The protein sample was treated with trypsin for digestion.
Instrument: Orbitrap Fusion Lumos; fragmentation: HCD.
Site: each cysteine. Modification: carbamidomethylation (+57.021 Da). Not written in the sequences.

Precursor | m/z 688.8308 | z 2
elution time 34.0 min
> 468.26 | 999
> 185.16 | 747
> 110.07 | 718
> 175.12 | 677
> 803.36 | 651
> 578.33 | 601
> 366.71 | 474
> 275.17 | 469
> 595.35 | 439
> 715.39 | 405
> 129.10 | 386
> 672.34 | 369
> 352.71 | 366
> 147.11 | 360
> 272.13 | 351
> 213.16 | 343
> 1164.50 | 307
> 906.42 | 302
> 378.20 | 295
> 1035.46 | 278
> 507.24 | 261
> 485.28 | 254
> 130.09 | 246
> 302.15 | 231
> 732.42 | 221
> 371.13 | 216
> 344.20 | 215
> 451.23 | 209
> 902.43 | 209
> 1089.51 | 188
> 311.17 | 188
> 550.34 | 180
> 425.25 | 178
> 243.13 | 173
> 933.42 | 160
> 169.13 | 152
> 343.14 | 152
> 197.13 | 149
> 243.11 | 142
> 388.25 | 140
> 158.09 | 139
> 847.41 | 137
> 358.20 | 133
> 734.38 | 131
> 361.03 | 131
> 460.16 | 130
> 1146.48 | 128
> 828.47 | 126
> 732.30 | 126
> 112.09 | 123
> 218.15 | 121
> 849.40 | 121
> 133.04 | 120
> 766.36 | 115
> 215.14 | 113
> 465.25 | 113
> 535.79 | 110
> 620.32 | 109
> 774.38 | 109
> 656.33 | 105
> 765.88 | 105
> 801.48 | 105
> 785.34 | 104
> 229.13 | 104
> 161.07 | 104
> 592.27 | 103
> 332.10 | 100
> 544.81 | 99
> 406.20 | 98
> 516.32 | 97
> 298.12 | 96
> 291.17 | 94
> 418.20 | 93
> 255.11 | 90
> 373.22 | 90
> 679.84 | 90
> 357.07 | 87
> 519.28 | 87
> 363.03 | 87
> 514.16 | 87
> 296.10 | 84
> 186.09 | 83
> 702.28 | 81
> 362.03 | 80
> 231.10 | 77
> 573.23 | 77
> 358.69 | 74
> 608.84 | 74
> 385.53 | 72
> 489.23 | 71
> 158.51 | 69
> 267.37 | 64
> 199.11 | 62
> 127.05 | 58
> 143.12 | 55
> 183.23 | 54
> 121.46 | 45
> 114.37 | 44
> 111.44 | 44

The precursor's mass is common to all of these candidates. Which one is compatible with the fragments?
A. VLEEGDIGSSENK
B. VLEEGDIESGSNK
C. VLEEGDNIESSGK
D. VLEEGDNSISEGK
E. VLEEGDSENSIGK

Which one? C, VLEEGDNIESSGK.

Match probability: 0.99
Fragment ions: y1-H2O = 129.10, y1-NH3 = 130.09, y1 = 147.11, a2 = 185.16, b2 = 213.16, y3 = 291.17, y6-NH3 2+ = 302.15, y4 = 378.20, y5-H2O = 489.23, y5 = 507.24, y6 = 620.32, y7 = 734.38, y8 = 849.40, y9 = 906.42, y10 = 1035.46, y11-H2O = 1146.48, y11 = 1164.50